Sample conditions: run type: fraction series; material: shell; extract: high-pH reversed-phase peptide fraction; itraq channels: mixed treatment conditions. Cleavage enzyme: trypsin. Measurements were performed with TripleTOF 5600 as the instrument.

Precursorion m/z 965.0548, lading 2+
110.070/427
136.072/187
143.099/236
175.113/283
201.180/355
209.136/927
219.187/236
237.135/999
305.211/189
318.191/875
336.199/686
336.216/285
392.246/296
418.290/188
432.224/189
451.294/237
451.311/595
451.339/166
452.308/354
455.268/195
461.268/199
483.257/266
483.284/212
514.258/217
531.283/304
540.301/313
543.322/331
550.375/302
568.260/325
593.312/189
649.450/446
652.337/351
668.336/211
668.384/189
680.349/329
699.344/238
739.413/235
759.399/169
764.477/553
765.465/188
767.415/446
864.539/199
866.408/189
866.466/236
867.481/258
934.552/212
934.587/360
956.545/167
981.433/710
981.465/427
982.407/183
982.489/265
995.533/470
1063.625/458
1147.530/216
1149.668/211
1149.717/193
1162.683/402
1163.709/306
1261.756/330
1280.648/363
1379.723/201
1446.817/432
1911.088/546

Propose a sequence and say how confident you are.
HVVFGQVVEGLDVVK(itraq8)
Confidence: very high

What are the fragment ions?
110.070 → Imm-H
209.136 → a2
237.135 → b2
305.211 → intact tag
318.191 → b3-H2O
336.199 → b3
432.224 → internal VFGQ
451.311 → y1
540.301 → b5
550.375 → y2
649.450 → y3
668.336 → b6
764.477 → y4
767.415 → b7
866.466 → b8
934.587 → y6
956.545 → prec-NH3^2
995.533 → b9
1063.625 → y7
1162.683 → y8
1261.756 → y9
1280.648 → b12
1379.723 → b13
1446.817 → y11

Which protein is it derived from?
Peptidyl-prolyl cis-trans isomerase (CYC, G9HPX8), residues 133 to 147.